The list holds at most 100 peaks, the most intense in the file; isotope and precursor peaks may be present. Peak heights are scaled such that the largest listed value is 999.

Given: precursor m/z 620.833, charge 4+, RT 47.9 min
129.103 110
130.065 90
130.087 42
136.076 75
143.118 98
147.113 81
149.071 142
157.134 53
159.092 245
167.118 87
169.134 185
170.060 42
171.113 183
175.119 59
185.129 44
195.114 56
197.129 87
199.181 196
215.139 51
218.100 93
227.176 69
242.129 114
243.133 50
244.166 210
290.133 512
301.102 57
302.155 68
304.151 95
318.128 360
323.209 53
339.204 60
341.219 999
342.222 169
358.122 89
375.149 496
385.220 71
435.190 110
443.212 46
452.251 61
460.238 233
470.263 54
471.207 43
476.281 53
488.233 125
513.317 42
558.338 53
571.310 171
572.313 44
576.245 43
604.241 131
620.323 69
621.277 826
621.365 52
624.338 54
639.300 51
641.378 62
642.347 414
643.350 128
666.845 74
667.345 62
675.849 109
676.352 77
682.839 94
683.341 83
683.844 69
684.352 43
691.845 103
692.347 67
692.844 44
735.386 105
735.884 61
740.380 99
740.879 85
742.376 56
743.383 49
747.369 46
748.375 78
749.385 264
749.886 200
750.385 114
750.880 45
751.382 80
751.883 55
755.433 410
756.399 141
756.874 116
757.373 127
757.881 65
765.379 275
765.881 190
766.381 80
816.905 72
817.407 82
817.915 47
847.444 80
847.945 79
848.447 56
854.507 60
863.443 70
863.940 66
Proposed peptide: LRDKQW[Dioxidation]HLEGSFPVLATEPPK - 0.70
Peaks accounted for: y1 at 147.113, y2 at 244.166, y3 at 341.219, y3^2+ at 171.113, y4 at 470.263, y5 at 571.310, y6 at 642.347, y7 at 755.433, y8 at 854.507, y9^2+ at 476.281, b3 at 385.220, b4 at 513.317, b5 at 641.378, b11^2+ at 691.845, b12^2+ at 765.379, b14^2+ at 863.443, y1-H2O at 129.103, y1-NH3 at 130.087, y3-H2O at 323.209, y4-H2O at 452.251, b11-H2O^2+ at 682.839, b12-NH3^2+ at 756.874, imm. W at 159.092, y3 M+1 at 342.222, y5 M+1 at 572.313, y6 M+1 at 643.350, b11-H2O^2+ M+1 at 683.341, b11-H2O^2+ M+2 at 683.844, b11^2+ M+1 at 692.347, b11^2+ M+2 at 692.844, b12-NH3^2+ M+1 at 757.373, b12-NH3^2+ M+2 at 757.881, b12^2+ M+1 at 765.881, b12^2+ M+2 at 766.381, b14^2+ M+1 at 863.940

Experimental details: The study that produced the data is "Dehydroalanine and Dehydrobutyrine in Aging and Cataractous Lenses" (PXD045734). The biological source of the sample is Homo sapiens. Recorded for this sample: material: lens fiber cells; extract: urea-insoluble fraction; lens region: cortex. Enzymatic digestion was performed using trypsin. Instrument = Q Exactive; fragmentation = HCD.